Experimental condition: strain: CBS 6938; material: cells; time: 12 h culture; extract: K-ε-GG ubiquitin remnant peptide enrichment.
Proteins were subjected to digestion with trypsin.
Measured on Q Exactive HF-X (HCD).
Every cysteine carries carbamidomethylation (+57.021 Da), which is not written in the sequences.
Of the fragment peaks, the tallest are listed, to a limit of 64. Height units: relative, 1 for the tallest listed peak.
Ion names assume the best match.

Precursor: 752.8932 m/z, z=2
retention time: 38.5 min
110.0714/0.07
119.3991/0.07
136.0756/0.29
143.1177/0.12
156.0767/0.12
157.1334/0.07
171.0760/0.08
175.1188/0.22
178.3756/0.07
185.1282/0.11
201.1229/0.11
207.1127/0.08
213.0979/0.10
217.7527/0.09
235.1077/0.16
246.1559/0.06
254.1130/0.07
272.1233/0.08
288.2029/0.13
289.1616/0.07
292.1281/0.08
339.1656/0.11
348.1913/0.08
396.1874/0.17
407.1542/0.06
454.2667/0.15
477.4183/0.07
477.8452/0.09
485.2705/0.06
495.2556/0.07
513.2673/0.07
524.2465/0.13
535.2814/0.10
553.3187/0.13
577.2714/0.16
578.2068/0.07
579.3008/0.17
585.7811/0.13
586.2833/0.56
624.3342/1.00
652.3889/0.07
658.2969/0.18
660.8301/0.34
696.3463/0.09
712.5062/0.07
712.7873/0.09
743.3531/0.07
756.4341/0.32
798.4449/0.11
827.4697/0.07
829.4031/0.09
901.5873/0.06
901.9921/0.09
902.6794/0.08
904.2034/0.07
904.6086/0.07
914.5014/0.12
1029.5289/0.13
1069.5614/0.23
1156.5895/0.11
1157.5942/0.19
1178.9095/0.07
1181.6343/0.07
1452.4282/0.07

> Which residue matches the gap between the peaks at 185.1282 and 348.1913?
Taking the difference yields 163.0631, in agreement with tyrosine (Y), residue mass 163.0633.

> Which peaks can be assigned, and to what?
| m/z | ion |
|---|---|
| 136.0756 | Y immonium |
| 157.1334 | a2 |
| 175.1188 | y1 |
| 185.1282 | b2 |
| 289.1616 | y2 |
| 292.1281 | internal AYG |
| 348.1913 | b3 |
| 407.1542 | internal YGAD |
| 485.2705 | internal LKEN |
| 535.2814 | b11-H2O++ |
| 579.3008 | y11++ |
| 660.8301 | y12++ |
| 696.3463 | y13++ |
| 756.4341 | y6 |
| 827.4697 | y7 |
| 914.5014 | y8 |
| 1029.5289 | y9 |
| 1069.5614 | b11-H2O |
| 1157.5942 | y11 |

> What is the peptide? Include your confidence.
LAYGADSAPLKENR
Match confidence: 99%
Other possibilities: none close

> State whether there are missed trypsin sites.
1, namely after K11.

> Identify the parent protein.
aspartate transaminase (A0A0F7SQP0), residues 104 to 117.

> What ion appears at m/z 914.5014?
The m/z 914.5014 peak is y8, meaning the last 8 residues (SAPLKENR), charge 1+.